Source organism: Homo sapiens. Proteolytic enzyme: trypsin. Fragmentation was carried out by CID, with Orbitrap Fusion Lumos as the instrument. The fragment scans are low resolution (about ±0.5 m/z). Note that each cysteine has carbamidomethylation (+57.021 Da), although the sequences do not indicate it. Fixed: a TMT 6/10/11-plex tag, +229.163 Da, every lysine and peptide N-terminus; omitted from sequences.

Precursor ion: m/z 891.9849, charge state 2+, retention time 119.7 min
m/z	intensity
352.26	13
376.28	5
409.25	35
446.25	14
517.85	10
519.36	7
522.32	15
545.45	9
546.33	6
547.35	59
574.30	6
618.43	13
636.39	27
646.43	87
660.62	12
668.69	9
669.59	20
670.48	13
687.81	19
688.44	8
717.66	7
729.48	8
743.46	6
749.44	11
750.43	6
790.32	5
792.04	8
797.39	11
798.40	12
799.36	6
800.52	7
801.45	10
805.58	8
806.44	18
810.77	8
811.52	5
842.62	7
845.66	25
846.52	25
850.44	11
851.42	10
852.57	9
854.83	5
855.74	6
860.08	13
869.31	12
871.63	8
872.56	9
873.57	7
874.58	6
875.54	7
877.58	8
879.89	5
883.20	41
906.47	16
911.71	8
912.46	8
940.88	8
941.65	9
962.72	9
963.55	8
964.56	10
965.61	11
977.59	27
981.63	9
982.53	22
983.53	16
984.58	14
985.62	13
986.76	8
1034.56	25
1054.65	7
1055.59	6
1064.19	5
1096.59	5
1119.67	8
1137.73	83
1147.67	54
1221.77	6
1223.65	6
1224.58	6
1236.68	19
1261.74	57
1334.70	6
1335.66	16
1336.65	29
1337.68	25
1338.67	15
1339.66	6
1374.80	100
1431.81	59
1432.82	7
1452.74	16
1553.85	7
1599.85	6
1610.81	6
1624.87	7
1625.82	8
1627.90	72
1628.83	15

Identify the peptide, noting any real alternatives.
* TSEVPYAGINIGPVH - firm

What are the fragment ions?
352.26 (y3), 409.25 (y4), 519.36 (a3), 522.32 (y5), 547.35 (b3), 618.43 (a4 or y6-H2O), 636.39 (y6), 646.43 (b4), 743.46 (b5), 749.44 (y7), 750.43 (y7 isotope), 806.44 (y8), 877.58 (y9), 883.20 (prec-H2O^2), 906.47 (b6), 977.59 (b7), 1034.56 (b8), 1137.73 (y11), 1147.67 (b9), 1236.68 (y12), 1261.74 (b10), 1374.80 (b11), 1431.81 (b12), 1432.82 (b12 isotope), 1452.74 (y14), 1610.81 (b14-NH3), 1627.90 (b14), 1628.83 (b14 isotope)

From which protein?
Eukaryotic translation initiation factor 5B (EIF5B, O60841), residues 1000 to 1014.

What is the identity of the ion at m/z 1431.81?
Assignment for m/z 1431.81: b12, i.e. the first 12 residues (TSEVPYAGINIG), charge 1+.

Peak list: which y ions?
y3, y4, y5, y6, y7, y8, y9, y11, y12 and y14.

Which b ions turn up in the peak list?
b3, b4, b5, b6, b7, b8, b9, b10, b11, b12 and b14.